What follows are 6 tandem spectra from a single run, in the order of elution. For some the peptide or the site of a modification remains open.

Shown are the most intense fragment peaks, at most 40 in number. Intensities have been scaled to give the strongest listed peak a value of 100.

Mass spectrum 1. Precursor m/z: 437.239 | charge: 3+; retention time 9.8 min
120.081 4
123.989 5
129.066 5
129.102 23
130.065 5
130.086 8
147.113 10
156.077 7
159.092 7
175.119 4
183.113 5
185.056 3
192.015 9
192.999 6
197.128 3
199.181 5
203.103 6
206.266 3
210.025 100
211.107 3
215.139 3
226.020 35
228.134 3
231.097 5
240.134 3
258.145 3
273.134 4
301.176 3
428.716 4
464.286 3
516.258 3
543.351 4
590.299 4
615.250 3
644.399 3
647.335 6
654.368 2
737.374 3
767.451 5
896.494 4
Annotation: y(1)-H2O (129.102) | y(1)-NH3 (130.086) | y(1) (147.113) | imm(W) (159.092) | b(2)-NH3 (211.107) | b(2) (228.134) | y(9)-NH3++ (590.299) | y(5) (654.368) | y(6) (767.451) | y(7) (896.494)
Potential peptides:
  LNWELNQHKK - 90%
Bond coverage: 5 of 9
Protein's organism: Homo sapiens
Neutral mass: 1308.695 Da

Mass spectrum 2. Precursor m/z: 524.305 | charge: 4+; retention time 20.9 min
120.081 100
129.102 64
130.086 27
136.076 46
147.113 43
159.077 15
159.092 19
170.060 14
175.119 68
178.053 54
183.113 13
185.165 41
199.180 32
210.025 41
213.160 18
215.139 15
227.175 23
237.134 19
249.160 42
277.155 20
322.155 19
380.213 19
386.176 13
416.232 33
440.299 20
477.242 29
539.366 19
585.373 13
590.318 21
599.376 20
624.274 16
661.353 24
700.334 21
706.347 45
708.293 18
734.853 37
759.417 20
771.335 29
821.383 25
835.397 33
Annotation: b(2)-NH3++ (120.081) | y(1) (175.119) | b(4) (440.299) | b(5) (539.366) | y(5) (585.373)
Potential peptides:
  RVALVTFNSAAHNKPSLIR - 60%
Neutral mass: 2093.191 Da

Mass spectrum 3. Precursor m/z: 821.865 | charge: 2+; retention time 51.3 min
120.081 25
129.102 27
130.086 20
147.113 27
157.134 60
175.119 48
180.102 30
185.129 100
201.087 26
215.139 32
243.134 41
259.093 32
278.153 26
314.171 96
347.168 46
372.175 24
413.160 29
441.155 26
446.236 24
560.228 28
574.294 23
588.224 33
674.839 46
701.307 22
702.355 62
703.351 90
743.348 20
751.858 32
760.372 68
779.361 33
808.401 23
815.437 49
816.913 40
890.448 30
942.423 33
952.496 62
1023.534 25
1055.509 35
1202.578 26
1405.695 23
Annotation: imm(F) (120.081) | y(1)-H2O (129.102) | y(1)-NH3 (130.086) | y(1) (147.113) | y(2) (278.153) | a(4) (413.160) | b(4) (441.155) | a(5) (560.228) | b(5) (588.224) | b(6) (701.307) | y(7) (779.361) | y(8) (942.423) | y(9) (1055.509) | y(10) (1202.578)
Potential peptides:
  GMDHFLYGLSDEMK - 90%
Bond coverage: 6 of 13
Protein's organism: Homo sapiens
Neutral mass: 1641.715 Da

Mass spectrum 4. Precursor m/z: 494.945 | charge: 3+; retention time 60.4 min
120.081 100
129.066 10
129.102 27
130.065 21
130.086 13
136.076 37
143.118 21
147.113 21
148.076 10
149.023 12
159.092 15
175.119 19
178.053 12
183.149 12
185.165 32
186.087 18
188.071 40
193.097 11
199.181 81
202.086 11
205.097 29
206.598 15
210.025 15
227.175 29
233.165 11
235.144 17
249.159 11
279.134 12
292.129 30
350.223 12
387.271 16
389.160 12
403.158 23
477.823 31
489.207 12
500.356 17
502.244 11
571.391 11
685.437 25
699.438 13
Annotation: y(1)-H2O (129.102) | y(1)-NH3 (130.086) | y(1) (147.113) | y(7)++ (350.223) | y(7) (699.438)
Potential peptides:
  NGVVDADIPALLGTK - 60%
Neutral mass: 1481.813 Da

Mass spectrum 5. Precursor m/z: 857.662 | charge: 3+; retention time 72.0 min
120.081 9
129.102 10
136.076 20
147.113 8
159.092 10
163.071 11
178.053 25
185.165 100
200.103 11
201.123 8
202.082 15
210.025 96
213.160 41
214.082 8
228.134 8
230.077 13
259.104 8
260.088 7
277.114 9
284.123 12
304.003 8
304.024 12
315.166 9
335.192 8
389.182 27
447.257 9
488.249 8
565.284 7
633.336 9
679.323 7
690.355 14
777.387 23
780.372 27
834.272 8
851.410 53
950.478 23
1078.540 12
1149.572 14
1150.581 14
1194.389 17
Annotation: nothing assigned
Potential peptides: no peptide assigned
Neutral mass: 2569.964 Da

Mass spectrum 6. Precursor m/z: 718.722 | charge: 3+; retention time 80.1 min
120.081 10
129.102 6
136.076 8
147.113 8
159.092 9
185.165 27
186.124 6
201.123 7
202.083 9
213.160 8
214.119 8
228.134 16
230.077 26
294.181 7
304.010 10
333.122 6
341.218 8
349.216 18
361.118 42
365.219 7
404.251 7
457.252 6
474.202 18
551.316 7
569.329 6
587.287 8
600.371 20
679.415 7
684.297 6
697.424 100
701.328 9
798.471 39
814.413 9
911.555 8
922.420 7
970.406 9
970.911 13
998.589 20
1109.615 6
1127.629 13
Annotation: y(1)-H2O (129.102) | y(1) (147.113) | internal-NV-CO (186.124) | internal-SL (201.123) | a(2) (202.083) | internal-NV (214.119) | internal-LN (228.134) | b(2) (230.077) | internal-PPV (294.181) | a(3) (333.122) | internal-LLN (341.218) | y(7)++ (349.216) | b(3) (361.118) | internal-PPVA (365.219) | y(4) (404.251) | b(4) (474.202) | internal-PPVASV (551.316) | b(5) (587.287) | y(6) (600.371) | y(7)-H2O (679.415) | b(6)-NH3 (684.297) | y(7) (697.424) | b(6) (701.328) | y(8) (798.471) | b(7) (814.413) | y(9) (911.555) | y(10) (998.589) | y(11)-H2O (1109.615) | y(11) (1127.629)
Potential peptides:
  NDMLLNINVESLTPPVASVK - 99%
Bond coverage: 14 of 19
Protein's organism: Homo sapiens
Neutral mass: 2153.144 Da

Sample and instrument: The sample derives from Homo sapiens. Single-cell label-free proteomics compared human oocytes at the germinal vesicle (immature) stage with metaphase II oocytes matured in vitro or in vivo, to describe protein changes during maturation and heterogeneity of in vitro matured oocytes. Several oocytes were often taken from the same donor. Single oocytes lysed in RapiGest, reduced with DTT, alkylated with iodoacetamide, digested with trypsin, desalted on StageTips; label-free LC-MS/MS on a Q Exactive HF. Experimental condition: material: oocyte (single cell); time: germinal vesicle stage; treatment: none (immature). The protease here was trypsin. Run on Q Exactive HF, fragmented with HCD.